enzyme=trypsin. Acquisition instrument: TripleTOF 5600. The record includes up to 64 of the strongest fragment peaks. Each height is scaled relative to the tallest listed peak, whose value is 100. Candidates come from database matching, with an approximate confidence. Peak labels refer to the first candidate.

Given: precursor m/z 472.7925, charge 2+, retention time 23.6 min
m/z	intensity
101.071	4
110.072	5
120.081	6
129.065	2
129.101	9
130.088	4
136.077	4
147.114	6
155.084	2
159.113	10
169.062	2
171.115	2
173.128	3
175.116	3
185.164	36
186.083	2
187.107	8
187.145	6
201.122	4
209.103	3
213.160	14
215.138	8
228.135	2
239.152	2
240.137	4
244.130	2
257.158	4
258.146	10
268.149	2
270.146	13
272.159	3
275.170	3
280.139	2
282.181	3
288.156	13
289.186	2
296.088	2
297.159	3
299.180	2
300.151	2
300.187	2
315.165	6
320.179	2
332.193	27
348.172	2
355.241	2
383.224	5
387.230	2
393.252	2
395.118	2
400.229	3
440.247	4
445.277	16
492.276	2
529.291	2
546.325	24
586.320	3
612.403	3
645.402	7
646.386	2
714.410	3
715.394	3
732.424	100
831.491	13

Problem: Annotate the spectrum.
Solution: y7 at 732.424; a2 at 185.164; y3 at 332.193; y5 at 546.325; y4 at 445.277; b2 at 213.160; internal-SVT at 288.156; y8 at 831.491; internal-SVT-18 at 270.146; internal-VS-28 at 159.113; y2-17 at 258.146; y1-18 at 129.101; internal-TL at 215.138; internal-VS at 187.107; y6 at 645.402; internal-TL-28 at 187.145; y3-17 at 315.165; y1 at 147.114; y1-17 at 130.088; internal-VT at 201.122; Imm-Q at 101.071; internal-TLG at 272.159; b3-18 at 282.181; y2 at 275.170; internal-VT-28 at 173.128; y7-18 at 714.410; y7-17 at 715.394; internal-LG at 171.115; b3 at 300.187; y5-17 at 529.291

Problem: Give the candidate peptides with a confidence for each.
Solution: LVSVTLGQK
Certainty: 99%
Other contenders: none

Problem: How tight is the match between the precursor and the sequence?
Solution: The theoretical value, m/z 472.7924, yields a relative error of +0.2 ppm.

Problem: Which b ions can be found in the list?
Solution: b2 and b3.